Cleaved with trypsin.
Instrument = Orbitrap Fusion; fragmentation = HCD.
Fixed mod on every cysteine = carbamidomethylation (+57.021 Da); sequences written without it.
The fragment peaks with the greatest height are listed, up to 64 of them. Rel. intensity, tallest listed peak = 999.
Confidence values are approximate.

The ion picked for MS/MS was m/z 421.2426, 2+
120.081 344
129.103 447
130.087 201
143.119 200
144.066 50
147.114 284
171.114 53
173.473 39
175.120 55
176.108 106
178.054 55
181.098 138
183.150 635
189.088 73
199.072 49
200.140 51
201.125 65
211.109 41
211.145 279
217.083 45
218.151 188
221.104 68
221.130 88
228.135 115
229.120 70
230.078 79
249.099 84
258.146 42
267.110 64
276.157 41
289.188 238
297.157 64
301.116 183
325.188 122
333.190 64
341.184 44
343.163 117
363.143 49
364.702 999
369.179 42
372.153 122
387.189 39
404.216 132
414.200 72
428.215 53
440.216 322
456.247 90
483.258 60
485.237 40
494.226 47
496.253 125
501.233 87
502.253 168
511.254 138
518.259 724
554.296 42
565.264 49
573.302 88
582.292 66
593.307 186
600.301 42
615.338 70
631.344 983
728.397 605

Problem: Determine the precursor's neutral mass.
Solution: From (m/z − 1.00728) × 2 we get 840.471 Da.

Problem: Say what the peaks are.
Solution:
129.10: y1-H2O
130.09: y1-NH3
147.11: y1
183.15: a2
200.14: y2-H2O
201.13: y2-NH3
211.15: b2
218.15: y2
228.14: LN internal
230.08: ND internal
289.19: y3
301.12: NDA internal
325.19: PLN internal
343.16: LND internal
364.70: y7 2+
372.15: NDAA internal
387.19: y4-NH3
404.22: y4
414.20: LNDA internal
440.22: PLND internal
501.23: y5-NH3
511.25: PLNDA internal
518.26: y5
582.29: PLNDAA internal
631.34: y6
728.40: y7

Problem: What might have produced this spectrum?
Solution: LPLNDAAK
Conf.: confident
Also possible: none in contention